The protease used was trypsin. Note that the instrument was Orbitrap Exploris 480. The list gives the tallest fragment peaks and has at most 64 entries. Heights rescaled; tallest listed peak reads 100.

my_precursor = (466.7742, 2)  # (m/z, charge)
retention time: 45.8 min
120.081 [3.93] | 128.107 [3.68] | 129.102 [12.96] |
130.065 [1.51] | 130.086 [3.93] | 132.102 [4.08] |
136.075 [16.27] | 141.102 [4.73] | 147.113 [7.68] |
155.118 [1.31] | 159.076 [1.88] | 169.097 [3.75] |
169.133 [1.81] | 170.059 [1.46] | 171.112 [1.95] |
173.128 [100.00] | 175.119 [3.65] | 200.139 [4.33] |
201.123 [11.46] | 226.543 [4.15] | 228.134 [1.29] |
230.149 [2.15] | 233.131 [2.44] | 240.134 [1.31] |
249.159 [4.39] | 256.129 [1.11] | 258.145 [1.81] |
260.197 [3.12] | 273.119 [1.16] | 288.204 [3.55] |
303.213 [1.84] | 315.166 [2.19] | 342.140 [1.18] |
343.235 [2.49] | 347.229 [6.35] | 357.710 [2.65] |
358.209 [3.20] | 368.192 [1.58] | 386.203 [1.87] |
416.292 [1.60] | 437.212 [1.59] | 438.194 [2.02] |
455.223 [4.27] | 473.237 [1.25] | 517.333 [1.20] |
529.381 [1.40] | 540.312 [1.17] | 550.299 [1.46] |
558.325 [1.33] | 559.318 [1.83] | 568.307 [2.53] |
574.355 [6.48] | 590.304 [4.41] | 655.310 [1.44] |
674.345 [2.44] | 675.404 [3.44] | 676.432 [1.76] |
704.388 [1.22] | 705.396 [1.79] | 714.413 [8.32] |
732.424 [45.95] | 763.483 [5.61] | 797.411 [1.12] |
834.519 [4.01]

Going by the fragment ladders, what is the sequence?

The 2+ precursor ion, m/z 466.7742, has neutral mass 931.534 Da.

The y-ion series, read from the C-terminus, with a start of 19.018 (water plus a proton):
y1 147.113: +128.095 = K
y2 260.197: +113.084 = L/I
y3 347.229: +87.032 = S
y5 517.333: +170.104 = a gap that could be A + V, or G + L/I
y6 574.355: +57.022 = G
y7 675.404: +101.049 = T
y8 732.424: +57.020 = G
The last y ion falls 200.12 short of MH+, which corresponds to a gap that could be L/I + S, or T + V

The b-ion series, read from the N-terminus, with a start of 1.007 (one proton):
b2 201.123: +200.116 = a gap that could be L/I + S, or T + V
b3 258.145: +57.022 = G
b? 473.237: +215.092 = a gap that could be N + T, or Q + S

From b 473.237, y 517.333 and the neutral mass: 57.02 = G
From b 473.237, y 347.229 and the neutral mass: 113.08 = L/I

These singly charged ions give only part of the sequence: (200.116 Da)GTGGLSLK. L is written for L/I.

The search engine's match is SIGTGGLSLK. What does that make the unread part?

The gap of 200.116 is SI, calculated 200.116.
The peptide's calculated mass is 931.534 Da.

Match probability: 99%
Marked peaks: {"y1-H2O": 129.102, "y1-NH3": 130.086, "y1": 147.113, "GT internal": 159.076, "IG internal": 171.112, "a2": 173.128, "b2": 201.123, "GGL internal": 228.134, "a3": 230.149, "b3-H2O": 240.134, "b3": 258.145, "y2": 260.197, "GTGG internal": 273.119, "GGLS internal": 315.166, "y3": 347.229, "y8-H2O++": 357.710, "b6-H2O": 455.223, "b6": 473.237, "y5": 517.333, "b7-H2O": 568.307, "y6": 574.355, "y7": 675.404, "y8-H2O": 714.413, "y8": 732.424}